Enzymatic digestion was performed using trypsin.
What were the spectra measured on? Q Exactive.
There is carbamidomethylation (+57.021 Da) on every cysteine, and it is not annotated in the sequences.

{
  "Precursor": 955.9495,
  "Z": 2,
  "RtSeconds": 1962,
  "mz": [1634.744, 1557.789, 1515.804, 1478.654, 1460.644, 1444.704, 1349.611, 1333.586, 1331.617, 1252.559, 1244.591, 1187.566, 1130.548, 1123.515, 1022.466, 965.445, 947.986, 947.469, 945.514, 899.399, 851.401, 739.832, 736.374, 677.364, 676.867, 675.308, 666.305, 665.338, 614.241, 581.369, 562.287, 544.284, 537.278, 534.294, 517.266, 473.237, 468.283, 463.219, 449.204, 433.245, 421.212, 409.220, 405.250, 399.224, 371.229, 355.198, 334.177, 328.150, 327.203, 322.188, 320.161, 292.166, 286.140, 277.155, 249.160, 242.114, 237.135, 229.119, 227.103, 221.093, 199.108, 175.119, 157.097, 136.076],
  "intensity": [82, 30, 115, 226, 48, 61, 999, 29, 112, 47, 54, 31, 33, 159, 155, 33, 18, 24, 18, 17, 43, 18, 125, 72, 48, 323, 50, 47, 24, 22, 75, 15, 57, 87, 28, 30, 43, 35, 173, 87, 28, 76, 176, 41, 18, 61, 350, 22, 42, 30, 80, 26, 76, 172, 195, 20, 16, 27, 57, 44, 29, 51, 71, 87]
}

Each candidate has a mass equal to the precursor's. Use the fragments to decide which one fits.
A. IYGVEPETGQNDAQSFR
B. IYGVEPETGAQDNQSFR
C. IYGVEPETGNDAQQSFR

C
Series b and y, matched ions: 18 for A, 18 for B and 21 for C.

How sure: 0.99
Assigned peaks:
| m/z | ion |
|---|---|
| 1349.61 | y12 |
| 334.18 | b3 |
| 675.31 | y12++ |
| 1478.65 | y13 |
| 249.16 | a2 |
| 405.25 | a4 |
| 449.20 | internal YGVE |
| 277.16 | b2 |
| 1123.52 | y10 |
| 1022.47 | y9 |
| 736.37 | y6 |
| 534.29 | a5 |
| 136.08 | imm Y |
| 433.25 | b4 |
| 1634.74 | y15 |
| 320.16 | internal YGV |
| 286.14 | internal GVE |
| 409.22 | y3 |
| 562.29 | b5 |
| 157.10 | internal GV |
| 537.28 | y4 |
| 227.10 | internal EP |
| 175.12 | y1 |
| 666.31 | y12-H2O++ |
| 1460.64 | y13-H2O |
| 1252.56 | y11 |
| 665.34 | y5 |
| 221.09 | internal YG |
| 851.40 | y7 |
| 965.45 | y8 |
| 322.19 | y2 |
| 199.11 | internal EP-CO |
| 229.12 | internal VE |
| 614.24 | internal PETGND |
| 328.15 | internal PET |
| 739.83 | y13++ |
| 899.40 | y16++ |